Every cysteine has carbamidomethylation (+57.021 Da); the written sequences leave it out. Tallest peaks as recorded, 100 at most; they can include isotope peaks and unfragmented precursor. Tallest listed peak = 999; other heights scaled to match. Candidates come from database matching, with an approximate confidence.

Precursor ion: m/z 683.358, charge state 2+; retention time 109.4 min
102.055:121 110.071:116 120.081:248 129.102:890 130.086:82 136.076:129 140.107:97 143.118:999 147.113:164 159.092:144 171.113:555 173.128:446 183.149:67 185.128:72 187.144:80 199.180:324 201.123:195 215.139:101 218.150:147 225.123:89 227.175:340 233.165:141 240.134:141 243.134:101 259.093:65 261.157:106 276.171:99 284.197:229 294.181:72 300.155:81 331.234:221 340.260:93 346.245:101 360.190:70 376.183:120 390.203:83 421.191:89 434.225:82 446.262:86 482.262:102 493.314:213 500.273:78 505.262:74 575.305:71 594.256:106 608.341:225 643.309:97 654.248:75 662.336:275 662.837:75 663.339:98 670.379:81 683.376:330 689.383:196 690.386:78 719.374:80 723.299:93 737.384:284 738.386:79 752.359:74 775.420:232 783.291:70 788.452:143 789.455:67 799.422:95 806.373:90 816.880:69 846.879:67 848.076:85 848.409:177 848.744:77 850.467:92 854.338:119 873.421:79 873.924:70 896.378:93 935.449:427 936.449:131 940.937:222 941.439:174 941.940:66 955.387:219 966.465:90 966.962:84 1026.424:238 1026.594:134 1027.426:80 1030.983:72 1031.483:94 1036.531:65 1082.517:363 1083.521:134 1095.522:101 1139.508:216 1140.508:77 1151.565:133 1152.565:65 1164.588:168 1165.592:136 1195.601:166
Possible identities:
1. AVLFCLSEDK(prop)K 0.90
Mods: propionylation on K10
Chemical formula: C61H100N14O19S
Backbone bonds with an ion: 9 of 10
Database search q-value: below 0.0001
Species: Homo sapiens
Order taken from the database: A1-V2
Peak identities:
ion	m/z
y1	147.113
y2	331.234
y3	446.262
y4	575.305
y5	662.336
y6	775.420
y7	935.449
y8	1082.517
y9	1195.601
b2	171.113
b3	284.197
y1-H2O	129.102
y1-NH3	130.086
a2	143.118
int(LFC)	421.191
immonium E	102.055
immonium F	120.081
y5 iso1	663.339
y7 iso1	936.449
y8 iso1	1083.521

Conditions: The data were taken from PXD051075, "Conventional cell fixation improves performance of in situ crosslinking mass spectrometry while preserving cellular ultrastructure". The study's record names Escherichia coli and Homo sapiens. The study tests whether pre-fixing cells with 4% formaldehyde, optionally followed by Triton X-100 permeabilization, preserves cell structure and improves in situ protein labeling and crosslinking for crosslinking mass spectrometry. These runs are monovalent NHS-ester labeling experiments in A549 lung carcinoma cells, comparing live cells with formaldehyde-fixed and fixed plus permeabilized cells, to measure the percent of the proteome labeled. Sample conditions: strain: A549; material: cells; treatment: no fixation; dose: 1 mM labeling reagent; time: 30 min labeling; medium: Ham's F-12K with 10% FBS. The proteins had been digested by trypsin. Which instrument and fragmentation? Orbitrap Eclipse and HCD.